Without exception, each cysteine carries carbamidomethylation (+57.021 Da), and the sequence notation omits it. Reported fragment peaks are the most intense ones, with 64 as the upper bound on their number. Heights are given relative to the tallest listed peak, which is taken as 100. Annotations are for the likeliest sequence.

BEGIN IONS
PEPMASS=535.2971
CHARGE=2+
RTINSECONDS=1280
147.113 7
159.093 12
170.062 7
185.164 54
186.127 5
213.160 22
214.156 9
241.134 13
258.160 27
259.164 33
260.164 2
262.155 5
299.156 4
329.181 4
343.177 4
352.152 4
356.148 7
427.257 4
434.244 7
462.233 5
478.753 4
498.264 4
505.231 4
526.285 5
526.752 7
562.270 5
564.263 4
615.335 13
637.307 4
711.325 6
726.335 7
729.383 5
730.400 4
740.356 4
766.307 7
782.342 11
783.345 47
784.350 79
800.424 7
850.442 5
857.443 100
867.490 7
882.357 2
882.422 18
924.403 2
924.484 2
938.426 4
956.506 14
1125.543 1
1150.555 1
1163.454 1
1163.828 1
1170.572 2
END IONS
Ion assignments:
147.11,y1
185.16,a2
213.16,b2
356.15,int. PEE
478.75,y9++
526.29,p-H2O++
615.34,y5
729.38,y6
800.42,y7
857.44,y8
956.51,y9
Candidate: LVGANPEEIK
Chance of being right: 0.99
Monoisotopic mass: 1068.5815 Da
Error: -1.8 ppm
Matched intensity: 39%
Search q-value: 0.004
From protein: Thioredoxin-like protein CXXS1 (LOC101512012, A0A1S2X9J9)
Organism: Cicer arietinum
Order taken from the database: P6-I9

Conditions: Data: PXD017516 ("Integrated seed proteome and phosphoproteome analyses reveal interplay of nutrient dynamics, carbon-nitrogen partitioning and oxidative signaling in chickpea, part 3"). The sample was sourced from Cicer arietinum. The protease used was trypsin. Data acquired on TripleTOF 6600.